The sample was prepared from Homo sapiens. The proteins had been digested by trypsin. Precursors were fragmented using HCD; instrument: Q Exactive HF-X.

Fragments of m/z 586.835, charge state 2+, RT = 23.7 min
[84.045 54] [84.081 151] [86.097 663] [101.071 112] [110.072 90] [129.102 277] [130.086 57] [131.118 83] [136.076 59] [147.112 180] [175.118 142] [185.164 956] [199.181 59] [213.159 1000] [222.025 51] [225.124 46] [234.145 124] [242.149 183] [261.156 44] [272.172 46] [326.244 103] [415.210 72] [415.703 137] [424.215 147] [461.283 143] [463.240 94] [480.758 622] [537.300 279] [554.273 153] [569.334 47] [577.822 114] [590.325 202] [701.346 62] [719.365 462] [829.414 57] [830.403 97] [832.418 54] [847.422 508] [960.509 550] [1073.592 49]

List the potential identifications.
VLLQEEGTRK
Match confidence: confident
Not ruled out: none found

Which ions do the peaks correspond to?
immonium E-18 84.045
immonium K-17 84.081
immonium L/I 86.097
immonium Q 101.071
y1-18 129.102
y1-17 130.086
y1 147.112
a2 185.164
b2 213.159
int. LQ 242.149
b3 326.244
y7-18^2 415.210
y7-17^2 415.703
y7^2 424.215
y4 461.283
y8^2 480.758
y9^2 537.300
y5 590.325
y6 719.365
y7-18 829.414
y7-17 830.403
y7 847.422
y8 960.509
y9 1073.592